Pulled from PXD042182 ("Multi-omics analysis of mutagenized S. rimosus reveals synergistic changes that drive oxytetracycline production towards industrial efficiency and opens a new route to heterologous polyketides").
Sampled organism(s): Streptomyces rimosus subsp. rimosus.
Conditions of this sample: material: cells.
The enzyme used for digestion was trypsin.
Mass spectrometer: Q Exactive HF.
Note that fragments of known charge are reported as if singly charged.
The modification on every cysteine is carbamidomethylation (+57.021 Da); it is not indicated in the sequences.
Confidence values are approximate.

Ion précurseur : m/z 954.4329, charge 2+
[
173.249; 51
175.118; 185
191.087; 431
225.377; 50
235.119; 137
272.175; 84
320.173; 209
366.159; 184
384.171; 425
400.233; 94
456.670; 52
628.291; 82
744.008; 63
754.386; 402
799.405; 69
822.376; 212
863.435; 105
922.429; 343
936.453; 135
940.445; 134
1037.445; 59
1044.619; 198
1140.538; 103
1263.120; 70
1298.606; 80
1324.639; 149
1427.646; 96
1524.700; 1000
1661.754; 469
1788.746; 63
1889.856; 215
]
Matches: {"M[Oxidation]VHPESAAEGEPGAEQPR": "very strong"}
Chemical formula: C78H122N24O30S
Bonds covered: 10 of 17
Protein: Coenzyme F420 biosynthesis-associated protein (SRIMR7_17320, A0ABY3Z0T5)
Location: 58-75
Residues the ladder does not order: M1-V2, S6-A7, A8-E9, G10-E11, P12-E15
Ions assigned:
1524.700 → y15
1661.754 → y16
384.171 → b3
754.386 → y7
922.429 → y9-H2O
822.376 → y16-H2O++
320.173 → b3-CH4SO
175.118 → y1
366.159 → b3-H2O
235.119 → int. HP
940.445 → y9
1140.538 → y11
1427.646 → y14
400.233 → y3
272.175 → y2
1298.606 → y13